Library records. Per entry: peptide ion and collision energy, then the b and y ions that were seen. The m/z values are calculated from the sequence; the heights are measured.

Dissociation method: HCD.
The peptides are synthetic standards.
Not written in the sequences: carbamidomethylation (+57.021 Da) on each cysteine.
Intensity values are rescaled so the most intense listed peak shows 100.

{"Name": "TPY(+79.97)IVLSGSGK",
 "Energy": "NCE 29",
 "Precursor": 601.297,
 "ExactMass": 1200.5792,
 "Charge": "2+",
 "m_z": [1100.5387,1003.4860,767.3739,760.4564,654.2899,647.3723,555.2214,550.7730,548.3038,442.1374,435.2198,348.1878,291.1663,204.1343,199.1077,147.1128],
 "rel_int": [3,14,5,9,8,13,8,100,14,4,13,5,2,4,6,3],
 "ion": ["y10","y9","b6","y8","b5","y7","b4","y10^2","y6","b3","y5","y4","y3","y2","b2","y1"]}

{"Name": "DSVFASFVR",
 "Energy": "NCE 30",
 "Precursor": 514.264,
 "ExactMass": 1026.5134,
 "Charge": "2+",
 "m_z": [825.4617,726.3933,579.3250,508.2878,449.2031,421.2558,363.7003,302.1347,203.0663,175.1190],
 "rel_int": [11,100,48,24,1,4,2,8,12,5],
 "ion": ["y7","y6","y5","y4","b4","y3","y6^2","b3","b2","y1"]}

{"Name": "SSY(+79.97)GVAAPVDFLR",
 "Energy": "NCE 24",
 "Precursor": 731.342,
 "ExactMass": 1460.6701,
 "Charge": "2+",
 "m_z": [1287.6133,1044.5836,987.5622,912.3863,888.4938,817.4567,746.4196,716.2651,687.8263,649.3668,645.2280,644.3103,574.1909,550.2984,475.1225,435.2714,418.1010,288.2030,175.1190,175.0713],
 "rel_int": [4,14,5,1,72,45,100,23,2,1,12,4,20,4,14,4,8,2,3,1],
 "ion": ["y11","y10","y9","b9","y8","y7","y6","b7","y12^2","y5","b6","y11^2","b5","y4","b4","y3","b3","y2","y1","b2"]}

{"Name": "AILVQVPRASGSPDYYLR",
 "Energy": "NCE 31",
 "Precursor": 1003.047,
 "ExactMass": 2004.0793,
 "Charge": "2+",
 "m_z": [1830.9749,1717.8907,1554.8275,1391.7642,1381.6859,1179.6844,1128.5320,1092.6523,1057.4949,970.4629,913.4414,910.9863,877.5618,859.4490,854.4443,826.4094,804.9101,777.9174,740.8808,729.3566,696.3857,691.3466,624.4079,614.3297,525.3395,451.2664,397.2809,298.2125,288.2030,185.1284,175.1190],
 "rel_int": [7,3,4,64,3,7,6,1,4,4,2,3,3,1,3,6,2,1,4,1,1,12,6,100,10,3,12,34,4,17,36],
 "ion": ["b17","b16","b15","b14","y12","b12","y10","b11","y9","y8","y7","y16^2","b8","b16^2","y15^2","y6","y14^2","b15^2","y13^2","y5","b14^2","y12^2","b6","y4","b5","y3","b4","b3","y2","b2","y1"]}

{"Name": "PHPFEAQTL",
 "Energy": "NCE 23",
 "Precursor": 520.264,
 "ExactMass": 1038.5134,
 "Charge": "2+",
 "m_z": [908.4261,807.3784,805.4091,679.3198,608.2827,454.7167,404.1928,361.2082,340.1635,235.1190,233.1496,132.1019],
 "rel_int": [24,100,8,26,14,48,29,5,5,38,83,28],
 "ion": ["b8","b7","y7","b6","b5","b8^2","b7^2","y3","b6^2","b2","y2","y1"]}

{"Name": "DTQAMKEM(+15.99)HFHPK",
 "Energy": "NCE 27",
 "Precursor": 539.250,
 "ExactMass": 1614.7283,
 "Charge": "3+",
 "m_z": [941.4298,804.3557,750.8580,735.3187,700.3341,686.7923,665.3518,636.3048,600.7863,535.2660,528.2929,471.2185,416.1776,406.6972,381.2245,345.1405,244.1656,217.0819,147.1128],
 "rel_int": [4,4,2,4,61,20,6,100,35,12,4,2,10,8,4,6,37,22,2],
 "ion": ["y7","b7","y12^2","b12^2","y11^2","b11^2","y5","y10^2","y9^2","y8^2","y4","y7^2","b4","y6^2","y3","b3","y2","b2","y1"]}

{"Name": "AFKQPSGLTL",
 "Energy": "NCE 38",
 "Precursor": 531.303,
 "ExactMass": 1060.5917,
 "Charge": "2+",
 "m_z": [843.4935,829.4567,716.3726,659.3511,587.3399,475.2664,347.2078,233.1496,219.1128,132.1019],
 "rel_int": [15,7,15,3,31,39,9,100,11,51],
 "ion": ["y8","b8","b7","b6","y6","b4","b3","y2","b2","y1"]}

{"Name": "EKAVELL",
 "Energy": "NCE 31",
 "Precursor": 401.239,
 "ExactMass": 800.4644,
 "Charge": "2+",
 "m_z": [670.3770,557.2930,428.2504,329.1819,258.1448,245.1860,132.1019],
 "rel_int": [6,18,11,14,17,17,100],
 "ion": ["b6","b5","b4","b3","b2","y2","y1"]}

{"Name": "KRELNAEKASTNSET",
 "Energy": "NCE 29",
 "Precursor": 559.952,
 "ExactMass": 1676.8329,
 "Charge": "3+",
 "m_z": [1040.5847,1037.4746,969.5476,966.4374,841.4526,837.3948,779.8947,715.3734,712.4100,709.2999,671.8573,641.3729,614.8359,564.3120,520.7960,485.2774,421.2299,414.2459,356.7086,336.1401,321.1901,285.2033,249.1081,120.0655],
 "rel_int": [2,2,4,2,17,5,100,69,6,2,48,9,17,11,12,11,11,2,3,3,3,2,6,67],
 "ion": ["b9","y10","b8","y9","b7","y8","b14^2","b13^2","b6","y7","b12^2","b5","b11^2","b10^2","b9^2","b8^2","b7^2","b3","b6^2","y3","b5^2","b2","y2","y1"]}